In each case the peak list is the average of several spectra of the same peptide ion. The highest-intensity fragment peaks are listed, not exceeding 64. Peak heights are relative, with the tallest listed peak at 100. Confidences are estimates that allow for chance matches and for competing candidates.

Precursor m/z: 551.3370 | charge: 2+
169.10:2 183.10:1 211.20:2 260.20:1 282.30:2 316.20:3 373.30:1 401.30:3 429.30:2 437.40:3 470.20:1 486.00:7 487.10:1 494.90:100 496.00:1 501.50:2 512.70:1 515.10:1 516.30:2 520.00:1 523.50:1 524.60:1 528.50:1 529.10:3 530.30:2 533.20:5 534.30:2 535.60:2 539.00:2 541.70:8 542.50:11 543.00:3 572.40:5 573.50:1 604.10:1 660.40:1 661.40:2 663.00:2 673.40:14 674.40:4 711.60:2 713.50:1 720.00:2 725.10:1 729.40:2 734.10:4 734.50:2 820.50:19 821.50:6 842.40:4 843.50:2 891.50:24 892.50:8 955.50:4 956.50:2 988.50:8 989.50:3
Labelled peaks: 501.50 (y4), 572.40 (y5 +A), 673.40 (y6 +T), 820.50 (y7 +F), 891.50 (y8 +A), 988.50 (y9 +P), 494.90 (y9^2+), 211.20 (b2 +IP), 530.30 (b5 +AFT), 729.40 (b7 +AQ), 842.40 (b8 +L), 955.50 (b9 +I), 401.30 (a4), 542.50 (precursor-18^2+), 573.50 (y5 13C), 674.40 (y6 13C), 821.50 (y7 13C), 843.50 (b8 13C), 892.50 (y8 13C), 956.50 (b9 13C), 989.50 (y9 13C)
Plausible peptides:
1. IPAFTAQLIK | almost certain, 99%
Formula: C53H88N12O13 | Calculated monoisotopic mass: 1100.6594 Da | Protein match: Putative alpha,alpha-trehalose-phosphate synthase [UDP-forming] 106 kDa subunit (SPAC2E11.16c, O14081) | Taxon: Schizosaccharomyces pombe | Residues the ladder does not order: none

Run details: This sample is of Schizosaccharomyces pombe origin. The method of fragmentation was CID. The fragment scans are low resolution (about ±0.5 m/z).